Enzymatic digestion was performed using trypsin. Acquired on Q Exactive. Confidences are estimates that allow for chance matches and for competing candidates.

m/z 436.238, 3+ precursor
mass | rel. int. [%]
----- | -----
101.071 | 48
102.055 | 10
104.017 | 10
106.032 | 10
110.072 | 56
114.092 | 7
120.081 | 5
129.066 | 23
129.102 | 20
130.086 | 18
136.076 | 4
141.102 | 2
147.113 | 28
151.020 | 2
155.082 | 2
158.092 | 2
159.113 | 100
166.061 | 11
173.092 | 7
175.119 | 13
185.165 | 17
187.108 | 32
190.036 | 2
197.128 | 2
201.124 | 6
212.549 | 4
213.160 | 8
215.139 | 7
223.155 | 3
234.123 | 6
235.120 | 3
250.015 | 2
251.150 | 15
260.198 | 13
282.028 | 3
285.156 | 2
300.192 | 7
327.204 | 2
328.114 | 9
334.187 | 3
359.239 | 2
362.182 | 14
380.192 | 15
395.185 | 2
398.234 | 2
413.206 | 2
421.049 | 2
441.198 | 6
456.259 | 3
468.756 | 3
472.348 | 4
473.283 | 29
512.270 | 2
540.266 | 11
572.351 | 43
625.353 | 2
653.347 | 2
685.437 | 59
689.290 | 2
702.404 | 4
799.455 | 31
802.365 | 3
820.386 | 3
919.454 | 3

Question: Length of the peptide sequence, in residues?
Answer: 12 amino acid residues.

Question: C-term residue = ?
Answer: K (lysine).

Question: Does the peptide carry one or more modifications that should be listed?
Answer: Yes. Modification list: deamidation on N7.

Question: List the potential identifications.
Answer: GAEIHPN(+0.98)DIVIK [highly likely]

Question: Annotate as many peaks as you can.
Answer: a2 = 101.07 | imm(E) = 102.06 | imm(H) = 110.07 | b2 = 129.07 | y1-H2O = 129.10 | y1-NH3 = 130.09 | y1 = 147.11 | y2 = 260.20 | int PN(+0.98)D = 328.11 | int EIH-H2O = 362.18 | int EIH = 380.19 | int PN(+0.98)DI = 441.20 | y8 2+ = 468.76 | y4 = 472.35 | int PN(+0.98)DIV = 540.27 | int PN(+0.98)DIVI = 653.35 | y6 = 702.40 | y7 = 799.46

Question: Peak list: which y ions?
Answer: y1, y2, y4, y6, y7 and y8.

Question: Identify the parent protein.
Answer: (R,R)-butanediol dehydrogenase (bdhA, O34788), residues 272 to 283.

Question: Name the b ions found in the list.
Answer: b2.